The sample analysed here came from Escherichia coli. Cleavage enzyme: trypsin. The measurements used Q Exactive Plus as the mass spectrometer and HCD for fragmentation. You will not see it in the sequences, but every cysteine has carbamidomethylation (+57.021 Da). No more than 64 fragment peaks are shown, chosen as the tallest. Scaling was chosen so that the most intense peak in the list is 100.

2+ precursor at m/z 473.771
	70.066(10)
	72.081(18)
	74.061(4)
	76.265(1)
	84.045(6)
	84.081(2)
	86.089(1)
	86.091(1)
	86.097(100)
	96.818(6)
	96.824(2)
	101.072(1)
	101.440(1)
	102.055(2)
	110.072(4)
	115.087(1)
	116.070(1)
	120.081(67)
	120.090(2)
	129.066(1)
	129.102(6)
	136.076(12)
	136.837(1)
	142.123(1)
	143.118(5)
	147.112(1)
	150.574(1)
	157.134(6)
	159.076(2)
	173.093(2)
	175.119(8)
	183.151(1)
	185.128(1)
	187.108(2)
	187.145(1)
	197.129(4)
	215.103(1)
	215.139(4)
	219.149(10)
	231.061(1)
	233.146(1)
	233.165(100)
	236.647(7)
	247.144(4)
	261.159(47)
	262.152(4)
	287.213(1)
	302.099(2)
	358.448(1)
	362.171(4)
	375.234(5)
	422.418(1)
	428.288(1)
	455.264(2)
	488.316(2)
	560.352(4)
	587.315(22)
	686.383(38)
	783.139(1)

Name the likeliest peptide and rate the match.
LFVDPLSR
Confidence in the match: 99%

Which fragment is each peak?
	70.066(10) [Imm-P]
	72.081(18) [Imm-V]
	74.061(4) [?]
	76.265(1) [?]
	84.045(6) [?]
	84.081(2) [?]
	86.089(1) [?]
	86.091(1) [?]
	86.097(100) [Imm-L/I]
	96.818(6) [?]
	96.824(2) [?]
	101.072(1) [?]
	101.440(1) [?]
	102.055(2) [?]
	110.072(4) [?]
	115.087(1) [?]
	116.070(1) [?]
	120.081(67) [Imm-F]
	120.090(2) [?]
	129.066(1) [?]
	129.102(6) [?]
	136.076(12) [?]
	136.837(1) [?]
	142.123(1) [?]
	143.118(5) [?]
	147.112(1) [?]
	150.574(1) [?]
	157.134(6) [?]
	159.076(2) [?]
	173.093(2) [?]
	175.119(8) [y1]
	183.151(1) [?]
	185.128(1) [?]
	187.108(2) [VD-CO internal]
	187.145(1) [?]
	197.129(4) [?]
	215.103(1) [VD internal]
	215.139(4) [?]
	219.149(10) [FV-CO internal]
	231.061(1) [?]
	233.146(1) [?]
	233.165(100) [a2]
	236.647(7) [y4++]
	247.144(4) [FV internal]
	261.159(47) [b2]
	262.152(4) [y2]
	287.213(1) [?]
	302.099(2) [?]
	358.448(1) [?]
	362.171(4) [FVD internal]
	375.234(5) [y3]
	422.418(1) [?]
	428.288(1) [?]
	455.264(2) [y4-NH3]
	488.316(2) [?]
	560.352(4) [?]
	587.315(22) [y5]
	686.383(38) [y6]
	783.139(1) [?]

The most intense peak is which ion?
mz=233.165; ion=a2; description=the first 2 residues (LF), charge 1+, minus CO

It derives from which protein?
Protein TraC (traC, P18004), residues 812 to 819.

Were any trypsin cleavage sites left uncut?
It has none.